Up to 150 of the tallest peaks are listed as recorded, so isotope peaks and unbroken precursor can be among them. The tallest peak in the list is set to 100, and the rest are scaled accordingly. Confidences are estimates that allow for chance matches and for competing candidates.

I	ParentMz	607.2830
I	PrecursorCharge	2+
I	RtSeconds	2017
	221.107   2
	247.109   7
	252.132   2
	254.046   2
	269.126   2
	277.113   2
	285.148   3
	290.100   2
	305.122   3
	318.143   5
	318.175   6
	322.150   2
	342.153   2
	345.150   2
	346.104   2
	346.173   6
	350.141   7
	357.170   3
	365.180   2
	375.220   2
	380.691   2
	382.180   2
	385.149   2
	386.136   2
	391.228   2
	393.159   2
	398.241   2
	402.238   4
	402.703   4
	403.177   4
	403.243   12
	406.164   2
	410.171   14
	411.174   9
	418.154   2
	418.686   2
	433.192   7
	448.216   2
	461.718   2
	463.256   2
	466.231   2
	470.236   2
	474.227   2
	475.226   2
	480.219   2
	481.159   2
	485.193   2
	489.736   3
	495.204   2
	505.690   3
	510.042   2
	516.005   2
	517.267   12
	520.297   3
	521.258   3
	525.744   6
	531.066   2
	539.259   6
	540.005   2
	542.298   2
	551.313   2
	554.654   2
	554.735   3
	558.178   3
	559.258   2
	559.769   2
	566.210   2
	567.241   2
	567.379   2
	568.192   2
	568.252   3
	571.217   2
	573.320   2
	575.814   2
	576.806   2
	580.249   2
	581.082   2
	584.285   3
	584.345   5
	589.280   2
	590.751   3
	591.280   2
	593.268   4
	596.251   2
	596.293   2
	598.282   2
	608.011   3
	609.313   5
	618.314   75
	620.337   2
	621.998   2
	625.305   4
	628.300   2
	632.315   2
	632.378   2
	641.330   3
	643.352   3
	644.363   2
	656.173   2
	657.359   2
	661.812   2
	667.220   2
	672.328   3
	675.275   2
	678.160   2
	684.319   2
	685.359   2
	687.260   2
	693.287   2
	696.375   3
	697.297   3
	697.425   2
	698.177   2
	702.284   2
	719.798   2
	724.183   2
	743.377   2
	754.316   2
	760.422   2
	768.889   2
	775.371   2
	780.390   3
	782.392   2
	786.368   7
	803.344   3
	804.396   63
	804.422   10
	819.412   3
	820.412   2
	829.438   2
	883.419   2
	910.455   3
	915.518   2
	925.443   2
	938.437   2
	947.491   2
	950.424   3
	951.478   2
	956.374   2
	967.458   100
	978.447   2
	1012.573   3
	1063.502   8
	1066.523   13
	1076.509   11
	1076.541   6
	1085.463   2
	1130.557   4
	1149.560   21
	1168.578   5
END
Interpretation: M(ox)VYWTDVAGR
P(correct): 0.99
Mods: oxidation on M1; Molecular formula: C54H80N14O16S; Precursor mass error: -6.8 ppm; Observed mass: 1212.551 Da
Labelled peaks: b2 (247.11); b3-CH4SO (346.17); a3 (382.18); y4 (402.24); y7(2+) (402.70); b3 (410.17); y8-H2O(2+) (475.23); y5 (517.27); a4 (568.25); b4 (596.25); p-H2O(2+) (598.28); y6 (618.31); b5 (697.30); y7 (804.40); y8-NH3 (950.42); y8 (967.46); y9 (1066.52)

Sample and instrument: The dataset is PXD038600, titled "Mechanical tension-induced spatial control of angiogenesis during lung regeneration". Species of origin: Mus musculus. enzyme=trypsin. Acquired on Q Exactive HF.